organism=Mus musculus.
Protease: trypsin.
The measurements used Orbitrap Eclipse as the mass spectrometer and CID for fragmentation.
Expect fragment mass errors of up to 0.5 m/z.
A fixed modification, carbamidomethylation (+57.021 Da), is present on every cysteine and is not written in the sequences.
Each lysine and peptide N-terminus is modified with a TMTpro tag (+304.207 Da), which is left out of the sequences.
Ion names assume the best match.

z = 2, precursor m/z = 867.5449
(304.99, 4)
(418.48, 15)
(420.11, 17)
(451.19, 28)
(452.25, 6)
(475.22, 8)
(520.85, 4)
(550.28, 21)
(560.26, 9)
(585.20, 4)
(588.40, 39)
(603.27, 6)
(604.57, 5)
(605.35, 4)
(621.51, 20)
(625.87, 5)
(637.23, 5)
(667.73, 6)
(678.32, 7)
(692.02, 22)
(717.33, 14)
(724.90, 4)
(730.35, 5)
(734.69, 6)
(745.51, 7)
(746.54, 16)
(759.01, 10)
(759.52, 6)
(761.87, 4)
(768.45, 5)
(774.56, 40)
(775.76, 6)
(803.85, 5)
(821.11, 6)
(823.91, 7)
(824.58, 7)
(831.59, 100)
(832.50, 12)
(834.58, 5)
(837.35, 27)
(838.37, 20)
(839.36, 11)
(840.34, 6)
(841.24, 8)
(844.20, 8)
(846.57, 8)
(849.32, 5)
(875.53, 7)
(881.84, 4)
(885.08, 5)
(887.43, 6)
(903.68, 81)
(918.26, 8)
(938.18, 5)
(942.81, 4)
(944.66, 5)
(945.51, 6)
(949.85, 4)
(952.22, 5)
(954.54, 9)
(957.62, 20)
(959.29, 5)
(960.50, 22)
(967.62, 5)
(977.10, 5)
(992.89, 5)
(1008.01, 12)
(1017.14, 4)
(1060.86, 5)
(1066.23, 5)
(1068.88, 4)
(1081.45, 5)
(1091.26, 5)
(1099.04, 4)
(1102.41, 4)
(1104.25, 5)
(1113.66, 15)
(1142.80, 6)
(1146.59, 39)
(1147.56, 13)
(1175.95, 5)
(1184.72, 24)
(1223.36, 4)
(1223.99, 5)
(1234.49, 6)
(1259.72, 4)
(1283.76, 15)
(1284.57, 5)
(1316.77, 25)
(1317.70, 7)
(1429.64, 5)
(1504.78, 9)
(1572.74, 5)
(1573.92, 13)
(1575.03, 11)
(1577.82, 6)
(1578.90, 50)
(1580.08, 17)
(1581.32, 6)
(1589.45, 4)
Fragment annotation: 451.19 is y1+, 550.28 is y2+, 621.51 is y3+, 734.69 is y4+, 831.59 is y5+, 960.50 is y6+, 1146.59 is y7+, 1259.72 is y8+, 1316.77 is y9+, 418.48 is b1+, 475.22 is b2+, 588.40 is b3+, 774.56 is b4+, 903.68 is b5+, 1113.66 is b7+, 1184.72 is b8+, 1283.76 is b9+, 560.26 is a3+, 746.54 is a4+, 875.53 is a5+, 452.25 is y1+ iso1, 832.50 is y5+ iso1, 1147.56 is y7+ iso1, 1284.57 is b9+ iso1, 1317.70 is y9+ iso1
Matches:
* LGIWEPLAVK - high
Modified residues: only the fixed ones; Formula: C71[13C]14H138N14[15N]4O19; Explained intensity: 50%; Bond coverage: 9 of 9; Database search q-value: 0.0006; Protein's organism: Mus musculus